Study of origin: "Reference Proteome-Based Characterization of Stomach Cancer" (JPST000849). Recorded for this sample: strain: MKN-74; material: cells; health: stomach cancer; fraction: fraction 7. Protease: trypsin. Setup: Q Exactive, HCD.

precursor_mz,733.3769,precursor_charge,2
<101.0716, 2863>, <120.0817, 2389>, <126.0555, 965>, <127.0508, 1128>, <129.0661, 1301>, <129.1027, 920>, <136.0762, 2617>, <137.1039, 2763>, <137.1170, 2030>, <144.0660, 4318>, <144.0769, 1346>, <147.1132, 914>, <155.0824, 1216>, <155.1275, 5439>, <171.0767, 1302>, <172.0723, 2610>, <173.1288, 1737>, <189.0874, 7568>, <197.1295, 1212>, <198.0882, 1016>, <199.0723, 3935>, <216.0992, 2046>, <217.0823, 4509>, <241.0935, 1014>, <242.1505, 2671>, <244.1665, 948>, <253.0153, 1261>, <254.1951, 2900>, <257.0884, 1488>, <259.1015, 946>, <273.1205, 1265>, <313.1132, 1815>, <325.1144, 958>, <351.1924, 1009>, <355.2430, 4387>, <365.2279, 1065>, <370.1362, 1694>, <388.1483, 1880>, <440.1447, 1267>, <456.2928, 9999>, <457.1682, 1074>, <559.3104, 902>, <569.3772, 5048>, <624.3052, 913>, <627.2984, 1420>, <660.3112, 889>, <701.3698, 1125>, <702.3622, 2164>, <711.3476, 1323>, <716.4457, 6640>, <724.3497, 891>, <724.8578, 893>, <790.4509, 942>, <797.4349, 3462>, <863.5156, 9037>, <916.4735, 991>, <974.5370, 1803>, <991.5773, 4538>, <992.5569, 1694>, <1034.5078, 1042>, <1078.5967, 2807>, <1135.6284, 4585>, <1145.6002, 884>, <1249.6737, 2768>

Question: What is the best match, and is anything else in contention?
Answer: DTNGSQFFITTVK(+8.01) - very strong

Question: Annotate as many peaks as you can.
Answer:
101.07: Q immonium
120.08: F immonium
137.12: y1-H2O
144.08: int(NG-CO)
155.13: y1
172.07: int(NG)
189.09: a2
198.09: int(TN-H2O)
199.07: b2-H2O
216.10: int(TN)
217.08: b2
254.20: y2
273.12: int(TNG)
313.11: b3-H2O
355.24: y3
370.14: b4-H2O
388.15: b4
456.29: y4
457.17: b5-H2O
559.31: y10-H2O++
569.38: y5
716.45: y6
724.86: precursor-NH3++
863.52: y7
991.58: y8
1078.60: y9
1135.63: y10
1249.67: y11

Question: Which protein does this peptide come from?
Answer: Peptidyl-prolyl cis-trans isomerase B (PPIB, P23284), residues 146 to 158.